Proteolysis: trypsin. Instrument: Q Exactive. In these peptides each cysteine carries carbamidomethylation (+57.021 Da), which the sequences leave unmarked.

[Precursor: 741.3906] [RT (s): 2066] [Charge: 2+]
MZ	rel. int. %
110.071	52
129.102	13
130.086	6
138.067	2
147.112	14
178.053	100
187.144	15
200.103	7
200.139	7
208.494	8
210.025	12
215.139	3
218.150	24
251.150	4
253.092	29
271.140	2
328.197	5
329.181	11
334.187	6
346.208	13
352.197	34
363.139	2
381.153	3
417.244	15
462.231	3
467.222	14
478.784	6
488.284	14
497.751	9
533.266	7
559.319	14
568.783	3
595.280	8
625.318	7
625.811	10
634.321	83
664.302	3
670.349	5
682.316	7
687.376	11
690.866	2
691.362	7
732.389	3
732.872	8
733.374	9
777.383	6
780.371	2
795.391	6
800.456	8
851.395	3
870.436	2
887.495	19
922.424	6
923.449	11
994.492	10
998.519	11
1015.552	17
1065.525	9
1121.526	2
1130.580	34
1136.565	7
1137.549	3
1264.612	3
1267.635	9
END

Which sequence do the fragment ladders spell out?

The precursor at m/z 741.3906 with charge 2+ has a neutral mass of 1480.767 Da.

With water plus a proton (19.018) as the starting point, the y ladder from the C-terminus reads:
y1 147.112: +128.094 = K
y2 218.150: +71.038 = A
y3 346.208: +128.058 = Q
y4 417.244: +71.036 = A
y5 488.284: +71.040 = A
y6 559.319: +71.035 = A
y7 687.376: +128.057 = Q
y8 800.456: +113.080 = L/I
y9 887.495: +87.039 = S
y10 1015.552: +128.057 = Q
y11 1130.580: +115.028 = D
y12 1267.635: +137.055 = H
From the last y ion to the whole peptide (MH+): 214.14 = tentatively L/I + T, order unknown

b fragments, read from the N-terminus, starting with one proton (1.007):
b2 215.139: +214.132 = tentatively L/I + T, order unknown
b3 352.197: +137.058 = H
b4 467.222: +115.025 = D
b5 595.280: +128.058 = Q
b6 682.316: +87.036 = S
b7 795.391: +113.075 = L/I
b8 923.449: +128.058 = Q
b9 994.492: +71.043 = A
b10 1065.525: +71.033 = A
b11 1136.565: +71.040 = A
b12 1264.612: +128.047 = Q
Gap between the last b ion and the whole peptide (MH+, less water): 199.15 = tentatively A + K, order unknown

Combined: [214.132 Da]HDQSLQAAAQAK. These steps give only the mass of each gap. L = Leu or Ile.

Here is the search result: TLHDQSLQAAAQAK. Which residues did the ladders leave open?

TL weighs 214.132, for the gap of 214.132.
Total: 1480.763 Da calculated, 1480.767 Da from the precursor.

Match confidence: 99%
Matched peaks:
ion	m/z
y1	147.112
y2	218.150
y3	346.208
y4	417.244
y5	488.284
y6	559.319
y7	687.376
y8	800.456
y9	887.495
y10	1015.552
y11	1130.580
y12	1267.635
y12^2	634.321
y13^2	690.866
b2	215.139
b3	352.197
b4	467.222
b5	595.280
b6	682.316
b7	795.391
b8	923.449
b8^2	462.231
b9	994.492
b9^2	497.751
b10	1065.525
b10^2	533.266
b11	1136.565
b11^2	568.783
b12	1264.612
y1-H2O	129.102
y1-NH3	130.086
y2-H2O	200.139
y3-H2O	328.197
y3-NH3	329.181
y7-NH3	670.349
y10-NH3	998.519
y12-H2O^2	625.318
y12-NH3^2	625.811
b3-H2O	334.187
b6-H2O	664.302
b7-H2O	777.383
a2	187.144
precursor-H2O^2	732.389
precursor-NH3^2	732.872
QA internal	200.103
LH internal	251.150
HD internal	253.092
QAA internal	271.140
HDQ internal	381.153
immonium H	110.071
precursor-NH3^2 isotope	733.374